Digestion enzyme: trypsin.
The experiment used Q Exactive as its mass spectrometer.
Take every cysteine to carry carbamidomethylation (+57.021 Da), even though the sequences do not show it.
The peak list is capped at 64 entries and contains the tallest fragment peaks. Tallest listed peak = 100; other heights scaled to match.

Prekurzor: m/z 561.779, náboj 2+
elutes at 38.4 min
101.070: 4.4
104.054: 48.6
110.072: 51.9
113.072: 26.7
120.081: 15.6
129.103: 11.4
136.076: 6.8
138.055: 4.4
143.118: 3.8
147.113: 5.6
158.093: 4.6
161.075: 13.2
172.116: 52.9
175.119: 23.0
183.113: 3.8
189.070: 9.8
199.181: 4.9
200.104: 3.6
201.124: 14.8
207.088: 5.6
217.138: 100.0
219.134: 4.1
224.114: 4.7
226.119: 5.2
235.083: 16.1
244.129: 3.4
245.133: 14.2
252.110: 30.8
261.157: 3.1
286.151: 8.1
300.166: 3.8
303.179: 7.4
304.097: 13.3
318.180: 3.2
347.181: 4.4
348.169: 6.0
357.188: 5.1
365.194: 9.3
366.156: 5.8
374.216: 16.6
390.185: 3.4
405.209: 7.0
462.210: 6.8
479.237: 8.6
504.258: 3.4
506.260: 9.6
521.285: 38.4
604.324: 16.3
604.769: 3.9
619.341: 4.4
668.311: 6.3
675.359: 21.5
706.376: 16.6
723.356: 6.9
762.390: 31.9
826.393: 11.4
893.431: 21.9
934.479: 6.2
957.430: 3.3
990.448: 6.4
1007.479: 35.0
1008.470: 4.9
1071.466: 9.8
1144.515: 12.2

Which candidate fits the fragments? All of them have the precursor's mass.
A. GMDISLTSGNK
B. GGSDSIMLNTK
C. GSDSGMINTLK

A = GMDISLTSGNK. Matched b and y ions per candidate: 10 for A, 1 for B and 1 for C.

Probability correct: 99%
Assignments:
ion	m/z
Imm-M	104.05
y1-H2O	129.10
y1	147.11
a2	161.08
b2	189.07
y2-NH3	244.13
y2	261.16
y3-H2O	300.17
b3	304.10
y3	318.18
y4	405.21
y5	506.26
y6	619.34
y7	706.38
y9	934.48
Probably co-isolated: MIINHNMSAM(ox)FAQR/3 at m/z 560.60, with y1 175.12, b2 245.13, y2 303.18, y3 374.22, y4 521.29, y7 826.39, y8 957.43